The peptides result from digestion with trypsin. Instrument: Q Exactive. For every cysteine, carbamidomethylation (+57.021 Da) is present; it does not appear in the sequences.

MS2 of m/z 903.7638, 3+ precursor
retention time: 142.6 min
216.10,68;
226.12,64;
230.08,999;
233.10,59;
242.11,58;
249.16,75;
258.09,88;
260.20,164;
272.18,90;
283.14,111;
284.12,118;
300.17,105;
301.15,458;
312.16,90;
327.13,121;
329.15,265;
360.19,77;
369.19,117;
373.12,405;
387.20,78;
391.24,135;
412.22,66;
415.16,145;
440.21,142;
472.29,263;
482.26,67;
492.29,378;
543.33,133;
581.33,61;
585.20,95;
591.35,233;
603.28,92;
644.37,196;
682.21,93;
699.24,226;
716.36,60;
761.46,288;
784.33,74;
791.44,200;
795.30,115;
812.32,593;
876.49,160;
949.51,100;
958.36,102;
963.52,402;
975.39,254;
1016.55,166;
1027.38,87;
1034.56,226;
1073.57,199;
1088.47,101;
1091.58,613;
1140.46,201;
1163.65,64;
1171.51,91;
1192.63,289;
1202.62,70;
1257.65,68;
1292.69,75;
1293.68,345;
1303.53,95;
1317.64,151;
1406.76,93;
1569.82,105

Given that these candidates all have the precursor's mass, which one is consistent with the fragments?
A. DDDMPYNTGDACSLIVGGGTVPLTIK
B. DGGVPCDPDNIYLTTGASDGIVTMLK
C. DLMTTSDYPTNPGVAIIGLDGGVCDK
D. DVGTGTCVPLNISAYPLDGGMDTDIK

Best fit: B

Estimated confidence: secure
Explained peaks:
  230.08 b3
  1091.58 y11
  301.15 a4
  373.12 internal-PCD
  963.52 y9
  492.29 y4
  1293.68 y13
  1192.63 y12
  761.46 y7
  329.15 b4
  591.35 y5
  699.24 internal-PCDPDN
  1034.56 y10
  1140.46 b11
  1073.57 y11-H2O
  1016.55 y10-H2O
  260.20 y2
  876.49 y8
  440.21 internal-PDNI
  391.24 y3
  327.13 internal-PDN
  1569.82 y15
  585.20 internal-PCDPD
  1303.53 b12
  1406.76 y14
  603.28 internal-PDNIY
  258.09 internal-PC
  1027.38 b10
  216.10 internal-GAS
  482.26 y9(2+)
  716.36 internal-PDNIYL
  233.10 internal-TM